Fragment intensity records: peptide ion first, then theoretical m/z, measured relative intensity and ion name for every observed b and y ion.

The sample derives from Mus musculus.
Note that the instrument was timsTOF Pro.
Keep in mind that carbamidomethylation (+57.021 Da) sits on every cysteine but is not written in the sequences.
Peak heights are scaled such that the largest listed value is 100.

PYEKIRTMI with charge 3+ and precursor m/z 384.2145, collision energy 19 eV
> 390.166 28 = b3
> 444.751 86 = b7 2+
> 445.760 86 = y7 2+
> 510.271 100 = b8 2+
> 518.261 66 = b4
> 520.291 70 = y4
> 527.292 25 = y8 2+
> 633.375 49 = y5
> 761.470 11 = y6
> 888.494 47 = b7
> 890.513 85 = y7

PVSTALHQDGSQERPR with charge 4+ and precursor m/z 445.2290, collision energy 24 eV
> 343.191 12 = y5 2+
> 385.208 26 = b4
> 415.217 59 = y7 2+
> 456.245 48 = b5
> 472.731 53 = y8 2+
> 536.760 72 = y9 2+
> 605.290 100 = y10 2+
> 661.832 80 = y11 2+
> 685.374 27 = y5
> 697.350 32 = y12 2+
> 747.874 61 = y13 2+
> 791.390 26 = y14 2+
> 829.427 28 = y7

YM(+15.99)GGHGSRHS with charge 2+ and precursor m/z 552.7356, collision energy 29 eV
> 543.263 35 = y5
> 562.208 100 = b5
> 680.322 13 = y6
> 737.344 67 = y7
> 794.365 55 = y8
> 862.362 99 = b8

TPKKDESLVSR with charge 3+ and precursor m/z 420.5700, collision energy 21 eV
> 327.203 23 = b3
> 350.187 9 = b6 2+
> 361.219 100 = y3
> 393.703 42 = b7 2+
> 450.245 41 = b8 2+
> 455.298 22 = b4
> 467.254 32 = y8 2+
> 474.303 37 = y4
> 499.779 49 = b9 2+
> 531.301 69 = y9 2+
> 561.336 55 = y5
> 570.325 35 = b5
> 579.828 60 = y10 2+
> 690.378 37 = y6
> 699.367 38 = b6
> 786.399 21 = b7
> 805.405 21 = y7
> 899.483 28 = b8
> 933.500 32 = y8
> 998.552 25 = b9
> 1061.595 12 = y9

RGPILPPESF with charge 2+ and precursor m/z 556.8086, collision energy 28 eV
> 424.267 31 = b4
> 479.214 53 = y4
> 537.351 100 = b5
> 576.266 78 = y5
> 634.404 45 = b6
> 860.499 17 = b8
> 947.531 26 = b9

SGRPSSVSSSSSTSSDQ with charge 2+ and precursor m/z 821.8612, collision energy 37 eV
> 301.162 28 = b3
> 436.167 52 = y4
> 485.247 78 = b5
> 537.215 35 = y5
> 624.247 52 = y6
> 671.347 62 = b7
> 758.379 100 = b8
> 798.311 26 = y8
> 845.411 31 = b9
> 972.375 70 = y10
> 1019.475 46 = b11

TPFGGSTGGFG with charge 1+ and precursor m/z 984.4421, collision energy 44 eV
> 403.198 41 = b4
> 639.273 43 = y8
> 648.299 58 = b7
> 705.320 86 = b8
> 762.342 57 = b9
> 786.342 100 = y9
> 883.394 35 = y10
> 909.410 78 = b10

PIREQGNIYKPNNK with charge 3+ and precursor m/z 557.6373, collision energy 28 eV
> 312.677 78 = b5 2+
> 341.188 83 = b6 2+
> 367.245 75 = b3
> 375.199 44 = y3
> 398.209 49 = b7 2+
> 438.751 58 = y7 2+
> 454.751 70 = b8 2+
> 472.251 100 = y4
> 600.330 59 = b10 2+
> 600.346 71 = y5
> 624.346 52 = b5
> 648.857 58 = b11 2+
> 652.833 62 = y11 2+
> 681.368 75 = b6
> 705.878 55 = b12 2+
> 730.884 46 = y12 2+
> 762.900 39 = b13 2+
> 763.410 35 = y6
> 787.426 31 = y13 2+
> 795.411 98 = b7
> 876.494 52 = y7
> 908.495 38 = b8
> 990.537 17 = y8
> 1071.558 45 = b9

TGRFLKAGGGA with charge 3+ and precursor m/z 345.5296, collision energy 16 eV
> 352.216 42 = b6 2+
> 444.756 45 = b9 2+
> 460.251 41 = y6
> 462.246 41 = b4
> 467.267 49 = y10 2+
> 473.267 100 = b10 2+
> 573.336 33 = y7
> 575.330 50 = b5

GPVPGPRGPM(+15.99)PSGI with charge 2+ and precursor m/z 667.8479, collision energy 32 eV
> 373.208 64 = y4
> 520.244 56 = y5
> 617.296 48 = y6
> 661.378 57 = b7
> 674.318 68 = y7
> 718.399 18 = b8
> 830.419 68 = y8
> 927.472 9 = y9
> 962.488 100 = b10
> 984.493 100 = y10
> 1081.546 90 = y11

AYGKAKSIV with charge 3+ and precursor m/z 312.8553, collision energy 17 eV
> 410.240 62 = b8 2+
> 433.261 92 = y8 2+
> 446.297 100 = y4
> 491.261 49 = b5
> 517.334 95 = y5
> 645.429 40 = y6
> 702.451 37 = y7
> 706.388 39 = b7

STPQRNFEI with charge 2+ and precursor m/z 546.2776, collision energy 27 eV
> 408.213 20 = y3
> 414.198 23 = b4
> 570.299 18 = b5
> 678.357 23 = y5
> 684.342 15 = b6
> 806.416 23 = y6
> 831.411 28 = b7
> 903.468 100 = y7
> 960.453 18 = b8
> 1004.516 17 = y8